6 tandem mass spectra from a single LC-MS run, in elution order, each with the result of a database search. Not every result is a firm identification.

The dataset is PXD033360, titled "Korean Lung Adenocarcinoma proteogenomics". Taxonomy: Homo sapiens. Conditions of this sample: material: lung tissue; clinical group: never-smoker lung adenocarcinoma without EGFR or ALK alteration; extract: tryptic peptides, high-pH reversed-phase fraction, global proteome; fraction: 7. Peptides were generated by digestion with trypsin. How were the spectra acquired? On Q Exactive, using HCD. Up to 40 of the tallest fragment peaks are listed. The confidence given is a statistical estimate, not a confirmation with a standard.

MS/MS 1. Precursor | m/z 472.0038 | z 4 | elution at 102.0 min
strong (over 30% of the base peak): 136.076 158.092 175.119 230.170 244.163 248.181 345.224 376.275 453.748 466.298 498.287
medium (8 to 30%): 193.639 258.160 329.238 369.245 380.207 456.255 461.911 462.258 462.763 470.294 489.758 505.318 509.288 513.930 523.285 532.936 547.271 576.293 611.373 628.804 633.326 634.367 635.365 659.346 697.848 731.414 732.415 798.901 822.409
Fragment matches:
  136.076 imm Y
  158.092 y1-NH3
  175.119 y1
  193.639 b1 2+
  230.170 tag ion
  258.160 b2 2+
  345.224 y3
  453.748 b5 2+
  456.255 y4-NH3
  489.758 y8 2+
  498.287 b2-NH3
  513.930 b10 3+
  523.285 b6-NH3 2+
  532.936 b11 3+
  547.271 y9 2+
  611.373 b3-NH3
  628.804 y10 2+
  633.326 b8-NH3 2+
  659.346 y6
  697.848 b9-NH3 2+
  798.901 b11 2+
  822.409 y7
Hits:
1. [TMT6plex]-RELYDRYGEQGLR isolated at M+1 - secure
Theoretical neutral mass: 1882.9852 Da; Cleavages seen: 10 of 12; Measured neutral mass: 1883.986 Da (M+1 peak)

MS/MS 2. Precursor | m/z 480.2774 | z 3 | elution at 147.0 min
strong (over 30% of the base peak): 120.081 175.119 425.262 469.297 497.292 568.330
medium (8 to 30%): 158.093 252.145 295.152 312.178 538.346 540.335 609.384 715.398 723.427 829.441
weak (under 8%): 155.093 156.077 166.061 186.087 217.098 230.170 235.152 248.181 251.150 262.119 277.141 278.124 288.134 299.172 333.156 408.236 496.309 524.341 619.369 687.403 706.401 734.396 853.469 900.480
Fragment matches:
  158.093 y1-NH3
  175.119 y1
  230.170 tag ion
  295.152 y2-NH3
  312.178 y2
  408.236 y3-NH3
  425.262 y3
  469.297 b3-H2O
  538.346 y4
Hits:
1. [TMT6plex]-GSLPDNSILHR isolated at M+1 - uncertain
Measured neutral mass: 1437.810 Da (M+1 peak)

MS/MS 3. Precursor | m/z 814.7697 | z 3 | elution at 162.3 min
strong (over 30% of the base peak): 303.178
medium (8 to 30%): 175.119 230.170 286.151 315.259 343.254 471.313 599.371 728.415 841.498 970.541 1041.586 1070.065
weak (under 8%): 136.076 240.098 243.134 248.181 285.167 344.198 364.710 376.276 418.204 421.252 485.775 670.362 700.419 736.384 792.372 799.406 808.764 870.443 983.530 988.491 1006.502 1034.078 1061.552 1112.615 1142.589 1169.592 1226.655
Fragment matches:
  175.119 y1
  230.170 tag ion
  243.134 internal EL
  285.167 y2-H2O
  286.151 y2-NH3
  303.178 y2
  315.259 a1
  343.254 b1
  344.198 y5 2+
  418.204 y3
  471.313 b2
  599.371 b3
  670.362 y5-NH3
  700.419 a4
  728.415 b4
  736.384 y13 2+
  799.406 y6-NH3
  808.764 precursor-NH3 3+
  841.498 b5
  870.443 y7-NH3
  970.541 b6
  983.530 y8-NH3
  1041.586 b7
  1061.552 b17-NH3 2+
  1070.065 b17 2+
  1112.615 b8
  1226.655 b9
Hits:
1. [TMT6plex]-LQQELEAANQSLAELRDQR isolated at M+1 - secure
Theoretical neutral mass: 2440.2873 Da; Cleavages seen: 13 of 18; Measured neutral mass: 2441.287 Da (M+1 peak)

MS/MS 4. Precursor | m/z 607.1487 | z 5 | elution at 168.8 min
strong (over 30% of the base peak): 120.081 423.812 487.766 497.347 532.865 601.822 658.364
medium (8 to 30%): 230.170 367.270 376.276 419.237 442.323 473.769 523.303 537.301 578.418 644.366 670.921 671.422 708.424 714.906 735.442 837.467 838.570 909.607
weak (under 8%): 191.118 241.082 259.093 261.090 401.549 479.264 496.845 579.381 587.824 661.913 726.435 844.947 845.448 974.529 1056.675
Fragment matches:
  120.081 imm F
  230.170 tag ion
  241.082 internal EE-H2O
  259.093 internal EE
  261.090 internal ME
  367.270 y2 2+
  376.276 y1
  401.549 b8 3+
  419.237 b5 2+
  423.812 y3 2+
  442.323 b2
  479.264 internal HVEL
  487.766 b6 2+
  497.347 y4 2+
  532.865 y5 2+
  537.301 b7 2+
  579.381 b3
  601.822 b8 2+
  658.364 b9 2+
  661.913 y7-H2O 2+
  670.921 y7 2+
  671.422 y7 2+ isotope
  708.424 b4
  714.906 b10 2+
  726.435 y8-H2O 2+
  735.442 y8 2+
  837.467 b5
  844.947 b12 2+
  845.448 b12 2+ isotope
  974.529 b6
Hits:
1. [TMT6plex]-VLHEEHVELLMEEFAFLK[TMT6plex]K[TMT6plex] isolated at M+3 - secure
Theoretical neutral mass: 3027.7076 Da; Cleavages seen: 16 of 18; Measured neutral mass: 3030.707 Da (M+3 peak)

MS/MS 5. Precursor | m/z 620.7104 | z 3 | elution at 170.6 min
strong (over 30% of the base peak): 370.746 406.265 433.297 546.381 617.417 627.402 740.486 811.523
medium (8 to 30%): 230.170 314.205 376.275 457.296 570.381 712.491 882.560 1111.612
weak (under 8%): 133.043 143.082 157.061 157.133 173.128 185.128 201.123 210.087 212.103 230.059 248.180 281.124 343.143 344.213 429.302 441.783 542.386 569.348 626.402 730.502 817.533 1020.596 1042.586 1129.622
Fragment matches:
  133.043 imm C(cam)
  143.082 internal AA
  157.133 internal LA-CO
  173.128 internal SI-CO
  185.128 internal LA
  201.123 internal SI
  230.170 tag ion
  344.213 b2
  376.275 y1
  429.302 a3
  433.297 y2
  457.296 b3
  542.386 a4
  546.381 y3
  570.381 b4
  617.417 y4
  627.402 b5
  712.491 a6
  730.502 y5
  740.486 b6
  811.523 b7
  817.533 y6
  882.560 b8
  1042.586 b9
  1111.612 b10-H2O
  1129.622 b10
Hits:
1. [TMT6plex]-GGLIGLAAC[Carbamidomethyl]SIALGK[TMT6plex] isolated at M+1 - secure
Theoretical neutral mass: 1858.1116 Da; Cleavages seen: 13 of 14; Measured neutral mass: 1859.109 Da (M+1 peak)

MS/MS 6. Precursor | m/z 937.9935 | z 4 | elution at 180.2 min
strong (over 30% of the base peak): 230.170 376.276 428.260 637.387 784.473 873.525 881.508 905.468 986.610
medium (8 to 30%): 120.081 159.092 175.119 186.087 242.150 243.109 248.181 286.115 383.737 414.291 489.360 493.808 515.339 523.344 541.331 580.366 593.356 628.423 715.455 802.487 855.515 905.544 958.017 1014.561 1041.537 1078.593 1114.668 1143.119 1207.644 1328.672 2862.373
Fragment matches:
  120.081 imm F
  159.092 imm W
  230.170 tag ion
  242.150 internal LQ
  376.276 y1
  414.291 b2
  515.339 b3
  523.344 y2
  580.366 y3
  628.423 b4
  637.387 y4
  715.455 b5
  784.473 b6-H2O
  802.487 b6
  855.515 b7-H2O
  873.525 b7
  881.508 y6
  986.610 b8
  1041.537 y7
  1114.668 b9
Hits:
1. [TMT6plex]-AITISSALQAGTVWVNC[Carbamidomethyl]YGVVSAQC[Carbamidomethyl]PFGGFK[TMT6plex] isolated at M+2 - probable
Theoretical neutral mass: 3745.9366 Da; Cleavages seen: 14 of 30; Measured neutral mass: 3747.945 Da (M+2 peak)